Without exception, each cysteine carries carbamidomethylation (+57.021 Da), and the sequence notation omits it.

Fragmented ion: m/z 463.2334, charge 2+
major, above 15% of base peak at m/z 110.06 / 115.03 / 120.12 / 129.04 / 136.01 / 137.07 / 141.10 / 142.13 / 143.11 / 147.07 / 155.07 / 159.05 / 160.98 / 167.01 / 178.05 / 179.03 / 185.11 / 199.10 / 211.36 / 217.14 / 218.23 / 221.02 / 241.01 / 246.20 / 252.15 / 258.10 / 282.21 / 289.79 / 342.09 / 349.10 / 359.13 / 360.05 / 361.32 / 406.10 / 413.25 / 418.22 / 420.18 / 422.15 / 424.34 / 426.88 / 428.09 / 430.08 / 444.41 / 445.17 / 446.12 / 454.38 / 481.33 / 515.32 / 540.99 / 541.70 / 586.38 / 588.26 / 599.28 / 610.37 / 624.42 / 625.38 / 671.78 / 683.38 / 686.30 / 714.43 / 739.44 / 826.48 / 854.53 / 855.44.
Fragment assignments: 185.11 y1 | 424.34 y4 | 445.17 b4 | 454.38 prec-H2O++ | 481.33 y5 | 599.28 b6 | 610.37 y6 | 739.44 y7 | 826.48 y8
Call: VSEEGPAAR[Label:13C(6)15N(4)]
Probability correct: 99%
PTMs: a heavy SILAC label on R9; Theoretical neutral mass: 924.4540 Da; Backbone bonds with an ion: 7 of 8; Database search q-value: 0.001; Neutral mass: 924.452 Da; Order not shown by the fragments: none

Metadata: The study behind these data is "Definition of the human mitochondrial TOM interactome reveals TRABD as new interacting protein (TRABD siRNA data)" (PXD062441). Material from Homo sapiens was analysed. Experimental condition: strain: HEK293 Flp-In T-REx; material: whole cell lysate; medium: SILAC DMEM high glucose with 10% dialyzed FBS; time: 72 h after siRNA transfection; silac mix: TRABD siRNA versus non-targeting siRNA. Peptides were produced with trypsin as the protease. MS/MS on Orbitrap Ascend, fragmentation by HCD. The fragment scans are low resolution (about ±0.5 m/z).